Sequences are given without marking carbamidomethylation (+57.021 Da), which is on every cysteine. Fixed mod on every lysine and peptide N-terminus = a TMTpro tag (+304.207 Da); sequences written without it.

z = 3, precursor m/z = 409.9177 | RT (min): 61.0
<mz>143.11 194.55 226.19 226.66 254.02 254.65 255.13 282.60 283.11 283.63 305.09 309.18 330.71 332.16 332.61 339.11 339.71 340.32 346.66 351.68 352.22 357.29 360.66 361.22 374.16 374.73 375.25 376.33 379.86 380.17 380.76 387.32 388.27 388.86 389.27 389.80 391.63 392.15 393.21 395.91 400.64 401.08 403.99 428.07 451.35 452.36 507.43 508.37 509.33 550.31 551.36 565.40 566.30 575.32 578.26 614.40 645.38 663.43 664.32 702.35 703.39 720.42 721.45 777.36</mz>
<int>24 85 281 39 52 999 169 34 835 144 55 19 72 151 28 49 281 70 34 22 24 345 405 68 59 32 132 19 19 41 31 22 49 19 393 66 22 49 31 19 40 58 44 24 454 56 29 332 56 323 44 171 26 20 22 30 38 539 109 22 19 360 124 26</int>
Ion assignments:
451.35 y1 +K
226.19 y1(2+)
508.37 y2 +G
255.13 y2(2+)
507.43 b2 +AM
578.26 b3 +A
720.42 b5 +AA
360.66 b5(2+)
777.36 b6 +G
389.27 b6(2+)
550.31 a3
452.36 y1 13C
509.33 y2 13C
ID: AMAAAGK (95%)
Error: +0.9 ppm | Intensity explained: 35% | Backbone bonds with an ion: 4 of 6 | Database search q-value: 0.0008 | Organism: Streptomyces formicae | Measured neutral mass: 1226.731 Da | Termini: one end was not made by the enzyme | Stretches of unproven order: A1-M2

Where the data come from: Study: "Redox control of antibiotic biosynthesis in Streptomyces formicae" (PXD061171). The sample material stems from Streptomyces formicae. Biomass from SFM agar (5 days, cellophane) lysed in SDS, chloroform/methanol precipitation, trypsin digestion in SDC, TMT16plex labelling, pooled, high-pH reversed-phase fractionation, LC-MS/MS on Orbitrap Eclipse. Sample conditions: material: whole-cell biomass; medium: SFM agar; time: 5 days growth. Proteolytic enzyme: trypsin. Instrument: Orbitrap Eclipse (fragmentation by CID). Fragment m/z values are accurate only to about 0.5.